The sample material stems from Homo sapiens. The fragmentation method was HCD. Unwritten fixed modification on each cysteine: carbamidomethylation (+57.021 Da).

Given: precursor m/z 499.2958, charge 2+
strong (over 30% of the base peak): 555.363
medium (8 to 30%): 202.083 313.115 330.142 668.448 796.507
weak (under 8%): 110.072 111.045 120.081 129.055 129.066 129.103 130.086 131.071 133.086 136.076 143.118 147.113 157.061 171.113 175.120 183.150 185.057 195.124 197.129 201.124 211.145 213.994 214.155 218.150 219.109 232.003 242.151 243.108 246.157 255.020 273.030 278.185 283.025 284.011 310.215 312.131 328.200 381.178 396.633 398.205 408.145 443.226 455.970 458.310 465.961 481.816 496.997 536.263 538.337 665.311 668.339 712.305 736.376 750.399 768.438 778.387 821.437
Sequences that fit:
1. SNQIPLVAR	99%
Mods: none | Elemental formula: C43H76N14O13 | Calculated monoisotopic mass: 996.5716 Da | Matched intensity: 66% | Observed mass: 996.577 Da | Order not fixed by the main ion series: S1-N2, L6-V7
Ions assigned: 175.120 = y1; 246.157 = y2; 458.310 = y4; 555.363 = y5; 278.185 = y5++; 668.448 = y6; 796.507 = y7; 202.083 = b2; 330.142 = b3; 443.226 = b4; 328.200 = y3-NH3; 538.337 = y5-NH3; 185.057 = b2-NH3; 312.131 = b3-H2O; 313.115 = b3-NH3; 143.118 = int(VA-CO); 171.113 = int(VA); 183.150 = int(IP-CO); 211.145 = int(IP); 214.155 = int(QI-CO); 242.151 = int(QI); 243.108 = int(NQ); 310.215 = int(PLV)